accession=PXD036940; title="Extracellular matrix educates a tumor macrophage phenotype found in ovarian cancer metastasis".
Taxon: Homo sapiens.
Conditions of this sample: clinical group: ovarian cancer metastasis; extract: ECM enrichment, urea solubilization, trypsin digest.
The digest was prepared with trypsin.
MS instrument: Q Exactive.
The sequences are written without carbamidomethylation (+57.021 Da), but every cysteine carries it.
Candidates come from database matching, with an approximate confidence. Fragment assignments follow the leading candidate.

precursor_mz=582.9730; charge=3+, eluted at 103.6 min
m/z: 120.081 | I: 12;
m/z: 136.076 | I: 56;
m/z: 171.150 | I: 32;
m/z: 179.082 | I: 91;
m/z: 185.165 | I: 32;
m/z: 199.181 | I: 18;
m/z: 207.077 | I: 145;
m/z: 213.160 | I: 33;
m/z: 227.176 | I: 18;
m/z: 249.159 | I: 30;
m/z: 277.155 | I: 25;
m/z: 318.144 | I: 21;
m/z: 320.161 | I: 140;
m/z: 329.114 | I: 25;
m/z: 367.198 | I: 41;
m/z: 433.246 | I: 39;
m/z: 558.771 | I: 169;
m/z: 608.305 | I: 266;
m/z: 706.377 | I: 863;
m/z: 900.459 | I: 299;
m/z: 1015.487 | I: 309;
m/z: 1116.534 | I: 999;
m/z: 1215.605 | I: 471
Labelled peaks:
* 367.198 = y3
* 706.377 = y6
* 900.459 = y8
* 1015.487 = y9
* 1116.534 = y10
* 558.771 = y10++
* 1215.605 = y11
* 608.305 = y11++
* 207.077 = b1
* 320.161 = b2
* 433.246 = b3
* 179.082 = a1
* 185.165 = IV-CO internal
* 199.181 = LI-CO internal
* 213.160 = IV internal
* 227.176 = LI internal
* 136.076 = immonium Y
Sequence: [+43.0058]-YLIVVTDGHPLEGYK (prob. 80%)
Precursor neutral mass: 1745.897 Da